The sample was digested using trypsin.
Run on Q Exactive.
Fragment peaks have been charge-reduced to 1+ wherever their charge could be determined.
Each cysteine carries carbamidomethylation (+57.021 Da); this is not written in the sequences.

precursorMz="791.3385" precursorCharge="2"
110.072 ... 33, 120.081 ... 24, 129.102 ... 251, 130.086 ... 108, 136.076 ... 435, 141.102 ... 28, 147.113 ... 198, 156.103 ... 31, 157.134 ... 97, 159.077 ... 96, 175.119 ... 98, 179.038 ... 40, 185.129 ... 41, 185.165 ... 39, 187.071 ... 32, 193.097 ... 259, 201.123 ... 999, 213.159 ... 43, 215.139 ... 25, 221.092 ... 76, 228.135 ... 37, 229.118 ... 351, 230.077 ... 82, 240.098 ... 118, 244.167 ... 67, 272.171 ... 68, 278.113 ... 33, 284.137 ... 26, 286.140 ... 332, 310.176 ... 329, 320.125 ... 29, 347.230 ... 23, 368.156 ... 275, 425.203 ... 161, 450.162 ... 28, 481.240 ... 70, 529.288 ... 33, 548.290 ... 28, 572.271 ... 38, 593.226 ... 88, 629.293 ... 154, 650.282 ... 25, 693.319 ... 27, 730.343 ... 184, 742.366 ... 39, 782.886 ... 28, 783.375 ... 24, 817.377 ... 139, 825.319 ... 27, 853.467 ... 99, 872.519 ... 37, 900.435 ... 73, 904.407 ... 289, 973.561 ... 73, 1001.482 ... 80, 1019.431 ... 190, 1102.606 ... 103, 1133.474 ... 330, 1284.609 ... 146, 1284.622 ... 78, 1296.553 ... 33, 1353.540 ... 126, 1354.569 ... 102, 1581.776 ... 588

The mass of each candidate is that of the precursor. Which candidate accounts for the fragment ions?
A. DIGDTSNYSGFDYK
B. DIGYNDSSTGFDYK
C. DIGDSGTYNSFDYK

B, i.e. DIGYNDSSTGFDYK. Matched b and y ions by option: 9 for A, 12 for B and 8 for C.

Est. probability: 0.99
Peak assignments: 120.081 -> Imm-F, 129.102 -> y1-18, 130.086 -> y1-17, 136.076 -> Imm-Y, 147.113 -> y1, 159.077 -> int(TG), 193.097 -> int(GY-28), 201.123 -> a2, 221.092 -> int(GY), 229.118 -> b2, 230.077 -> int(ND), 278.113 -> int(YN), 286.140 -> b3, 310.176 -> y2, 320.125 -> int(GFD), 425.203 -> y3, 450.162 -> int(GYND), 572.271 -> y4, 629.293 -> y5, 730.343 -> y6, 817.377 -> y7, 904.407 -> y8, 1019.431 -> y9, 1133.474 -> y10